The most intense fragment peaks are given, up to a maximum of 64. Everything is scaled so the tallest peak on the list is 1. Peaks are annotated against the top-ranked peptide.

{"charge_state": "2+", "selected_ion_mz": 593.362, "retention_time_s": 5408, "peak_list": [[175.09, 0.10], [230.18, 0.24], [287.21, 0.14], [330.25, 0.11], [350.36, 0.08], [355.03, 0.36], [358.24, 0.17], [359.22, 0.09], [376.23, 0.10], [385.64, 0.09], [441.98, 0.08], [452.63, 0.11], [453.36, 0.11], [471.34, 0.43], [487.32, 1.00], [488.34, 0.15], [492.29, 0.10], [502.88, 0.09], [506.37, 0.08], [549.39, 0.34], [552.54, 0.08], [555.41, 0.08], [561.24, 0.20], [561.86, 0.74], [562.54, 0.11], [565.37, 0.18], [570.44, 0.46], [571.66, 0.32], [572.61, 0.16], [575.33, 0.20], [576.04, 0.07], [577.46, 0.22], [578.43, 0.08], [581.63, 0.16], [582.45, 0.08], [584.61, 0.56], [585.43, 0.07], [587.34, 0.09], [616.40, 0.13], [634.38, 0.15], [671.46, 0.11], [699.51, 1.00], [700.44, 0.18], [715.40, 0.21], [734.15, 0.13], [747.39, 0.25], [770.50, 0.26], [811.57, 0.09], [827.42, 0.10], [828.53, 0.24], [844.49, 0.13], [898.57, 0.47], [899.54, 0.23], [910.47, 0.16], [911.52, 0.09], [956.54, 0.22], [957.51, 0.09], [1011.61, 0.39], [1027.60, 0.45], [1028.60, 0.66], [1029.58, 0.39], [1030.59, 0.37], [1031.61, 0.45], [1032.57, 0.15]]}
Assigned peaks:
y1+ +R 175.09
y4+ +AQL 487.32
y5+ +E 616.40
y6+ +V 715.40
y7+ +L 828.53
y8+ +A 899.54
b1+ +[TMT6plex]-G 287.21
b2+ +A 358.24
b3+ +L 471.34
b4+ +V 570.44
b5+ +E 699.51
b6+ +A 770.50
b7+ +Q 898.57
b8+ +L 1011.61
b3-H2O+ 453.36
b4-H2O+ 552.54
a2+ 330.25
a5+ 671.46
precursor-H2O++ 584.61
y4+ 13C 488.34
b5+ 13C 700.44
ID: [TMT6plex]-GALVEAQLR [99%]
Modified residues: a TMT 6/10/11-plex tag on the N-terminus; Organism: Mus musculus; Observed mass: 1184.709 Da; Residues whose order the peaks leave open: none

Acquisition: Sample source (organism): Mus musculus. The enzyme used for digestion was trypsin. Spectra from Orbitrap Fusion Lumos, fragmentation method CID. MS2 resolution: low (0.5 m/z tolerance).